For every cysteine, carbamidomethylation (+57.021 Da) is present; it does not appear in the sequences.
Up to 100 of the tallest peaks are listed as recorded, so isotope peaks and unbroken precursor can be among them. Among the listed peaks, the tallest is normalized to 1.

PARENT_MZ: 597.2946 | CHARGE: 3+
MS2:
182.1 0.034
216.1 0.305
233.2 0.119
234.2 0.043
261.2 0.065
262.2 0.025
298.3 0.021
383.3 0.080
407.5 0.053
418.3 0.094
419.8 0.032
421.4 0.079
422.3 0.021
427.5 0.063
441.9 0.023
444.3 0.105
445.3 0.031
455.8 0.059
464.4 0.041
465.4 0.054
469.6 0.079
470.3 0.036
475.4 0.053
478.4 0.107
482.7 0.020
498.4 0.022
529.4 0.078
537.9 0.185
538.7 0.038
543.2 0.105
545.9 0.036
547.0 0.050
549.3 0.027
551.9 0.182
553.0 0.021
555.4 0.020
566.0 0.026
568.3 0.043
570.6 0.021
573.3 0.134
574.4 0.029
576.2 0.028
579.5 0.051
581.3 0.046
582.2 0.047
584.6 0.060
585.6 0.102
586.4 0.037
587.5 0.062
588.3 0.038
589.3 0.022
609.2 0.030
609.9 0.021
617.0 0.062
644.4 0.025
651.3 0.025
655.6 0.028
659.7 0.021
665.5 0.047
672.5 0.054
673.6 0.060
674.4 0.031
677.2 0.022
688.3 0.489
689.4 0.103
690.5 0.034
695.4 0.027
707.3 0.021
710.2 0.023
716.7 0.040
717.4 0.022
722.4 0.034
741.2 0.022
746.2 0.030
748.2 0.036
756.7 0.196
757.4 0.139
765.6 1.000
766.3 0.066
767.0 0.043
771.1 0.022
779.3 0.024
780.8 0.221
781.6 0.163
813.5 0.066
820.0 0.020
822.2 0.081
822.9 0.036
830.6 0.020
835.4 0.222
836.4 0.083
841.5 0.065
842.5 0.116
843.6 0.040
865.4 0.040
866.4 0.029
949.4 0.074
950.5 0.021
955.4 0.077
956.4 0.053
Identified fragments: y4+ 444.3 | y5+ 573.3 | y6+ 688.3 | y7+ 835.4 | y7++ 418.3 | y8+ 949.4 | y12++ 765.6 | b2+ 261.2 | b6+ 841.5 | b7+ 955.4 | b7++ 478.4 | b8++ 551.9 | y2-H2O+ 216.1 | a2+ 233.2 | y13++ or b13++ 822.2 | y4+ isotope 445.3 | y5+ isotope 574.4 | y6+ isotope 689.4 | y7+ isotope 836.4 | y8+ isotope 950.5 | b7+ isotope 956.4
Possible identities:
  FIWHAWNFDEPISK	firm
Mods: none
Monoisotopic mass: 1788.8624 Da
Matched intensity: 47%
Bond coverage: 6 of 13
Order taken from the database: F1-I2, W3-W6, P11-K14

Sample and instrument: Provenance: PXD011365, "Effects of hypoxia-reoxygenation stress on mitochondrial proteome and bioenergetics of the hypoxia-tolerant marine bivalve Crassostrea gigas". The biological material was derived from Magallana gigas. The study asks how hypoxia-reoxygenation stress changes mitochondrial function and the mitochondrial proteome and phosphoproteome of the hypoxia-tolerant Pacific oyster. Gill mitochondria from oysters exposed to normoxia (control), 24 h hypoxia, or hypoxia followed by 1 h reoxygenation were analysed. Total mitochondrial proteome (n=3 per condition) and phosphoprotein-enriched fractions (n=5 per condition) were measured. Experimental condition: material: gill mitochondria; extract: phosphoprotein-enriched mitochondrial proteins. Enzymatic digestion was performed using trypsin. Fragment m/z values are accurate only to about 0.5.